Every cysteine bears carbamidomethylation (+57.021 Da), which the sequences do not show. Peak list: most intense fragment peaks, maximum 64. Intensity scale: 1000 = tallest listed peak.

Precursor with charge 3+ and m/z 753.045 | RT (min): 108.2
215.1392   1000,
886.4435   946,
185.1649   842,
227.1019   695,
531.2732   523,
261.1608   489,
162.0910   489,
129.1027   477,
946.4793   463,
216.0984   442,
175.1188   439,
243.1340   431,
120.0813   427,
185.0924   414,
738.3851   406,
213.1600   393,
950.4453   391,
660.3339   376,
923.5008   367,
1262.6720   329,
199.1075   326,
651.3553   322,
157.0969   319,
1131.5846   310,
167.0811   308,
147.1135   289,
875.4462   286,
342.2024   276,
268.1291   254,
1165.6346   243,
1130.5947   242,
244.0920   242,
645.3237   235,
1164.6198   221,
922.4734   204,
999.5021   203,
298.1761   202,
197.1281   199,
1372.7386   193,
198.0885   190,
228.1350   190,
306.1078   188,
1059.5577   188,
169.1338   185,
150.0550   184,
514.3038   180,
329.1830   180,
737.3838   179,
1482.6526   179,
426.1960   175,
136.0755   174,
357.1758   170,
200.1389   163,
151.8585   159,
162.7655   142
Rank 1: GAPSTNEEVLEALAHSHELPR (prob. 99%)
Mods: none
Elemental formula: C96H153N29O34
Calculated mass: 2256.1135 Da
Bonds covered: 10 of 20
Species: Proteus mirabilis
Observed mass: 2256.113 Da
Order taken from the database: G1-T5, N6-V9, L10-E11, E18-P20
Assigned peaks:
m/z 175.1188: y1
m/z 514.3038: y4
m/z 651.3553: y5
m/z 738.3851: y6
m/z 875.4462: y7
m/z 946.4793: y8
m/z 1059.5577: y9
m/z 1130.5947: y10
m/z 1372.7386: y12
m/z 922.4734: y16^2

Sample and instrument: The study covers Candida albicans and Proteus mirabilis HI4320. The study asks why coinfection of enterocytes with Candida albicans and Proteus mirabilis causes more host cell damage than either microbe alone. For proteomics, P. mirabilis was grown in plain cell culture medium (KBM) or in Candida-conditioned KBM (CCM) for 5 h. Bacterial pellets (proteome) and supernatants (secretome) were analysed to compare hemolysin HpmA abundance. Recorded for this sample: strain: HI4320; medium: KBM cell culture medium; treatment: none (unconditioned medium); time: 5 h. The sample was digested using trypsin. Spectra from Q Exactive HF.